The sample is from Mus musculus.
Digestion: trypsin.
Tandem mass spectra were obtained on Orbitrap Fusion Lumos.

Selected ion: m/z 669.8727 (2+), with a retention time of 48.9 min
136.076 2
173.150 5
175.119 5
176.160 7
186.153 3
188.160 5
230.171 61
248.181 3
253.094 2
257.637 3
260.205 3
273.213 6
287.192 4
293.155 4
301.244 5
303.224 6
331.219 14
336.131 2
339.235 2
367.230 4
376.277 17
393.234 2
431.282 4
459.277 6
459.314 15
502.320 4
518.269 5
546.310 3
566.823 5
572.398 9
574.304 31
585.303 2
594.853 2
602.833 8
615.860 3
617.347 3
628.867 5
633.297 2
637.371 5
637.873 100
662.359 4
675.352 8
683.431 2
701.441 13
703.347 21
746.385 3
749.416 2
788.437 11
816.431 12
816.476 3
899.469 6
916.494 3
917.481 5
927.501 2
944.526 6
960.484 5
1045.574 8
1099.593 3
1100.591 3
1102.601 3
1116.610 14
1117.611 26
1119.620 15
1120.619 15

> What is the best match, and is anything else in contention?
(+229.16)-TQDELM(+15.99)K(+229.16)
Confidence: very strong, 99%
Alternatives: none

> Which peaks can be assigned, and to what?
* 230.171 = cleaved tag
* 303.224 = a1
* 331.219 = b1
* 376.277 = y1
* 431.282 = a2
* 459.277 = b2
* 459.314 = y2-CH4SO
* 546.310 = a3
* 572.398 = y3-CH4SO
* 574.304 = b3
* 637.873 = p-CH4SO^2
* 675.352 = a4
* 701.441 = y4-CH4SO
* 703.347 = b4
* 788.437 = a5
* 816.431 = b5
* 899.469 = b6-CH4SO
* 944.526 = y6-CH4SO

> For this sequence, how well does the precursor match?
The theoretical value, m/z 669.8706, yields a relative error of +3.1 ppm.

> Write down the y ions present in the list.
y1.

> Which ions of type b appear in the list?
b1, b2, b3, b4 and b5.